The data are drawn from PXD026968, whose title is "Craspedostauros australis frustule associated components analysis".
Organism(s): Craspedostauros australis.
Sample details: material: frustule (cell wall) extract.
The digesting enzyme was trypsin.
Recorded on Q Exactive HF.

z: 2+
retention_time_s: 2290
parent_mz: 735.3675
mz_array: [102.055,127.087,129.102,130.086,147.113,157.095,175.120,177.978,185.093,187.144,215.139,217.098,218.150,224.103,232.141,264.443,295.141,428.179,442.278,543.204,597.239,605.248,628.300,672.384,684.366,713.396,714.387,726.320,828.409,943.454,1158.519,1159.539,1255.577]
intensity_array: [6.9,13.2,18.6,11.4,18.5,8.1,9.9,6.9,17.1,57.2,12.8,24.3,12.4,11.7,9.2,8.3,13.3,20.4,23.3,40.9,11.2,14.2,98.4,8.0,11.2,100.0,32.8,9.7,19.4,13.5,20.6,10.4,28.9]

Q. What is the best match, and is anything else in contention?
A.
* TLPSQDDPSSPIGR (very strong)

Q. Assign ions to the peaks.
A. y1 at 175.120, internal-PS at 185.093, a2 at 187.144, b2 at 215.139, y2 at 232.141, internal-PSQD at 428.179, y4 at 442.278, internal-PSQDD at 543.204, y12++ at 628.300, y7 at 713.396, y8 at 828.409, y9 at 943.454, y11 at 1158.519, y12 at 1255.577

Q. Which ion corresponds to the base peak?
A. The signal at m/z 713.396 corresponds to y7, namely the last 7 residues (PSSPIGR), charge 1+.